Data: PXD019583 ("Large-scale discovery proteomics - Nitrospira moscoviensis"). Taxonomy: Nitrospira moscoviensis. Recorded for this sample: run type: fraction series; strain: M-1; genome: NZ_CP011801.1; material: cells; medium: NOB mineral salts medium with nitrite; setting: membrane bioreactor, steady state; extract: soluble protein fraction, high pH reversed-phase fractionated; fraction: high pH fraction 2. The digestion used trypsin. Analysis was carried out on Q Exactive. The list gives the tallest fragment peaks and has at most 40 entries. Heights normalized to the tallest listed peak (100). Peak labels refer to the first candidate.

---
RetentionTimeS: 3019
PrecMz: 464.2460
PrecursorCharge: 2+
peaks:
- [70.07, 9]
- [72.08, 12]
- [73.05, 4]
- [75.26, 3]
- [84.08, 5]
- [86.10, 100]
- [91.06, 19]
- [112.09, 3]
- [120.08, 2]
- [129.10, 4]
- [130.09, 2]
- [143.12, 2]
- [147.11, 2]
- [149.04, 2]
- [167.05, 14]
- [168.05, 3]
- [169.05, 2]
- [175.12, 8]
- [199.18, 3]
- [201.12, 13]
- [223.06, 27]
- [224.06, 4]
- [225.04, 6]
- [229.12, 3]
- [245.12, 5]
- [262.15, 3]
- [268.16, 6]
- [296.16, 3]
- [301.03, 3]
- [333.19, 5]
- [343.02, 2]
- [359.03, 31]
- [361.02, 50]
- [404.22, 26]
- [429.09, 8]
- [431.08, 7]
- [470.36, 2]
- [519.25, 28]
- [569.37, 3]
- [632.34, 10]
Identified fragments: 86.10 = imm L/I, 519.25 = y5, 404.22 = y4, 201.12 = int(LD-CO), 632.34 = y6, 175.12 = y1, 268.16 = a3, 333.19 = y3, 245.12 = y2-NH3, 112.09 = imm R-NH3, 229.12 = int(LD), 262.15 = y2, 296.16 = b3
Suggested sequence: (pyro)-QAILDAASR
Confidence: 99%
Other contenders: none
PTMs: cyclisation to pyroglutamate on the N-terminus
Molecular formula: C39H66N12O14
Theoretical neutral mass: 926.4821 Da
Precursor mass error: -5.1 ppm
Share of listed intensity explained: 48%
Cleavages seen: 6 of 8
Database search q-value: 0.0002
Protein: Phosphoribosylformylglycinamidine synthase subunit PurL (purL, A0A0K2G9U4)
Precursor neutral mass: 926.477 Da
Order not fixed by the main ion series: Q1-I3